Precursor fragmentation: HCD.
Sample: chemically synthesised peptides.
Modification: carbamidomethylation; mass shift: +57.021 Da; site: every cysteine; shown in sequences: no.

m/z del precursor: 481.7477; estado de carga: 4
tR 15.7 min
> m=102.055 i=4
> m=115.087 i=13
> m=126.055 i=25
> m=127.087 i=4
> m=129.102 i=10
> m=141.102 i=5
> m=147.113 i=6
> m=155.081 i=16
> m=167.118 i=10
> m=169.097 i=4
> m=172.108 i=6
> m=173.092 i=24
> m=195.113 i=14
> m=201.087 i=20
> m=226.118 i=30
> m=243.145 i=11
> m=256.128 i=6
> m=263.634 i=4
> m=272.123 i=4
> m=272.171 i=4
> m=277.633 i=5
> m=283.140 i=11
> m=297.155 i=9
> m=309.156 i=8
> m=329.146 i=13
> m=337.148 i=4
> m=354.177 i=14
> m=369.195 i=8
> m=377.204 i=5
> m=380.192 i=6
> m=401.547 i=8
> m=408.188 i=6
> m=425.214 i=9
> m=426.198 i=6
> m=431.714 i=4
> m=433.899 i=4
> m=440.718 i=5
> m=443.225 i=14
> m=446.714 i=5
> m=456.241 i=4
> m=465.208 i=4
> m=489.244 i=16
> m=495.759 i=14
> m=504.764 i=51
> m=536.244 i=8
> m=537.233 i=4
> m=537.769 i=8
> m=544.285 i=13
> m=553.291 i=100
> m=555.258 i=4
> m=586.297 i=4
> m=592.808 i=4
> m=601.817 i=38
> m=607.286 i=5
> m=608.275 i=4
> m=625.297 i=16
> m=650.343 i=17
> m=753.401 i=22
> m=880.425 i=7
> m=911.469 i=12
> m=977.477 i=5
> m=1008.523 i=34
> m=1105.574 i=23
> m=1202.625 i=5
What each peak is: 147.11 is y1 | 753.40 is y6 | 377.20 is y6²⁺ | 911.47 is y8 | 456.24 is y8²⁺ | 1008.52 is y9 | 504.76 is y9²⁺ | 1105.57 is y10 | 553.29 is y10²⁺ | 369.20 is y10³⁺ | 1202.63 is y11 | 601.82 is y11²⁺ | 401.55 is y11³⁺ | 650.34 is y12²⁺ | 433.90 is y12³⁺ | 201.09 is b2 | 272.12 is b3 | 329.15 is b4 | 426.20 is b5 | 625.30 is b7 | 129.10 is y1-H2O | 495.76 is y9-H2O²⁺ | 544.29 is y10-H2O²⁺ | 592.81 is y11-H2O²⁺ | 408.19 is b5-H2O | 536.24 is b6-H2O | 537.23 is b6-NH3 | 607.29 is b7-H2O | 880.43 is b18-H2O²⁺ | 173.09 is a2 | 127.09 is internal GP-CO | 141.10 is internal AP-CO | 155.08 is internal GP | 167.12 is internal PP-CO | 169.10 is internal AP | 195.11 is internal PP | 226.12 is internal PQ | 256.13 is internal PGT | 283.14 is internal GPQ | 297.16 is internal PQA | 354.18 is internal AGPQ | 102.06 is immonium E
Candidates, best first:
1. AEAGPQAPPPPGTPSRHEK: very strong, 99%
Modified residues: none; Molecular formula: C83H130N26O27; Monoisotopic mass: 1922.9599 Da; Intensity explained: 79%; Bond coverage: 11 of 18; Measured neutral mass: 1922.962 Da; Residues whose order the peaks leave open: A1-E2, Q6-A7, G12-T13, P14-E18